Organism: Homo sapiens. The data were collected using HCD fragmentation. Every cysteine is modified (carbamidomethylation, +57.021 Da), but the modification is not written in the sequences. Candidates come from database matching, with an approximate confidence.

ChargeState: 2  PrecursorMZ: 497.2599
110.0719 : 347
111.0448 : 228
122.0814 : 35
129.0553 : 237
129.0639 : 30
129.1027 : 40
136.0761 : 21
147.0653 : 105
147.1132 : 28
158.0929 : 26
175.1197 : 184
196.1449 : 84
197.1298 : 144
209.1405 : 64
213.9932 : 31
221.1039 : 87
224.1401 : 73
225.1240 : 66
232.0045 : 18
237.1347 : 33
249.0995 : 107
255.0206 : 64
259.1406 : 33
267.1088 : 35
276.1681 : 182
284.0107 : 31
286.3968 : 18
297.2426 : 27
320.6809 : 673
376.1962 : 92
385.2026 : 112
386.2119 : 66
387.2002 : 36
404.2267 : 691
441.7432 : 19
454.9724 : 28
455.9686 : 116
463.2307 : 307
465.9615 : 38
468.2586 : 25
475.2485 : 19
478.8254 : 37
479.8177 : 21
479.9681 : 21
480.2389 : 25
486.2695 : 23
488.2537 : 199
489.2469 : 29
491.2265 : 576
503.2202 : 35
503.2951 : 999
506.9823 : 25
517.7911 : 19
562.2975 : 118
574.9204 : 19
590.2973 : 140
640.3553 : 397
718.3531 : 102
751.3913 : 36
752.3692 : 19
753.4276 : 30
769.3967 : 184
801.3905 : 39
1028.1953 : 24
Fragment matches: imm H at 110.0719, y1-NH3 at 158.0929, y1 at 175.1197, a2 at 197.1298, internal HV-CO at 209.1405, b2 at 225.1240, internal HV at 237.1347, internal EH-H2O at 249.0995, y2-NH3 at 259.1406, internal EH at 267.1088, y2 at 276.1681, y5++ at 320.6809, y6-H2O++ at 376.1962, y6++ at 385.2026, y3-H2O at 386.2119, y3-NH3 at 387.2002, y3 at 404.2267, y7++ at 441.7432, a4 at 463.2307, y4-NH3 at 486.2695, prec-H2O++ at 488.2537, b4 at 491.2265, y4 at 503.2951, a5 at 562.2975, b5 at 590.2973, y5 at 640.3553, b6 at 718.3531, y6-H2O at 751.3913, y6-NH3 at 752.3692, y6 at 769.3967, b7-H2O at 801.3905
Shortlist:
* [Gln->pyro-Glu]-QLEHVQTR (0.99)
Mods: cyclisation to pyroglutamate on the N-terminus | Cleavages seen: 7 of 7 | Precursor neutral mass: 992.505 Da | Residues whose order the peaks leave open: none